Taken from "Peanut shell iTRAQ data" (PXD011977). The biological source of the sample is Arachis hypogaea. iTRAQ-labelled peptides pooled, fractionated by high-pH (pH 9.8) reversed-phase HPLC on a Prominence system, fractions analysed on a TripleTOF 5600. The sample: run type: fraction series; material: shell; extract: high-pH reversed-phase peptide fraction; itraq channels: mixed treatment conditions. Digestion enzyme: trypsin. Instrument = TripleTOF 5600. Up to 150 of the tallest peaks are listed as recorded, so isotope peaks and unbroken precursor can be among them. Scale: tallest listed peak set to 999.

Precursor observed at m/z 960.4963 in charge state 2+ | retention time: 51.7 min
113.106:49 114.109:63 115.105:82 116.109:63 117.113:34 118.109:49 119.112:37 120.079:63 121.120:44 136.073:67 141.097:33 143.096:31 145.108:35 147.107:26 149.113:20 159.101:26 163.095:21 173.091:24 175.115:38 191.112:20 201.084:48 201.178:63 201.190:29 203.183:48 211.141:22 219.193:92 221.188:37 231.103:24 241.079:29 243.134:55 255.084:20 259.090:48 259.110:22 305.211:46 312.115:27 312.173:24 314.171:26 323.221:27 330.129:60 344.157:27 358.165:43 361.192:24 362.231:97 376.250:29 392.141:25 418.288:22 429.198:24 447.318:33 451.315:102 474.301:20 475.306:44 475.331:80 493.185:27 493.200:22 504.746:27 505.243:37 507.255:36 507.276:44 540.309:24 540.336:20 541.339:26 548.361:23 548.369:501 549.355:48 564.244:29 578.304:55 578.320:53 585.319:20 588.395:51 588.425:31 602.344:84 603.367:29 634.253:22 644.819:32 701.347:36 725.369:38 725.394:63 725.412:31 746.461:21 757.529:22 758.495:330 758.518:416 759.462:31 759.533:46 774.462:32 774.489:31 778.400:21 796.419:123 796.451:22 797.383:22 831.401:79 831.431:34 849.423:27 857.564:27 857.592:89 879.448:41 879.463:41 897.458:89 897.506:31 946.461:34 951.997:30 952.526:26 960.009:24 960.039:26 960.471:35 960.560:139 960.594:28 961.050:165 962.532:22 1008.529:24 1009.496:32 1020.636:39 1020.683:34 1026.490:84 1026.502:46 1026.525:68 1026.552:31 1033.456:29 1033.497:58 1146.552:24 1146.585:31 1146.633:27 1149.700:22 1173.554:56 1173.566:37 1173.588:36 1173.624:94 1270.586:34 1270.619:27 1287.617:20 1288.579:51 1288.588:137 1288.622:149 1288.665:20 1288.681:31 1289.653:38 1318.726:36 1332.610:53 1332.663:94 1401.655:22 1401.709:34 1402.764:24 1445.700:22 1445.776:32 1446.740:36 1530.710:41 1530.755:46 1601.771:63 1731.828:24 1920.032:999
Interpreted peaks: 113.106 (tag reporter); 114.109 (tag reporter); 115.105 (tag reporter); 116.109 (tag reporter); 117.113 (tag reporter); 118.109 (tag reporter); 119.112 (tag reporter); 121.120 (tag reporter); 175.115 (y1); 305.211 (tag ion); 361.192 (y2); 362.231 (b1); 447.318 (a2); 475.306 (b2); 585.319 (y4-NH3); 588.395 (b3); 602.344 (y4); 774.462 (b4); 831.401 (y6); 951.997 (precursor-NH3²⁺); 1033.456 (y8); 1146.552 (y9); 1332.610 (y10); 1445.700 (y11); 1446.740 (b10)
Putative IDs:
1. (+304.21)-GLLWLSDNDQLWR (confidence 90%)
Chemical formula: C81[13C]7H134N23[15N]O24
Calculated mass: 1919.0208 Da
Matched intensity: 14%
Bonds covered: 10 of 12
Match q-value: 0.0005
Order not fixed by the main ion series: S6-D7, N8-D9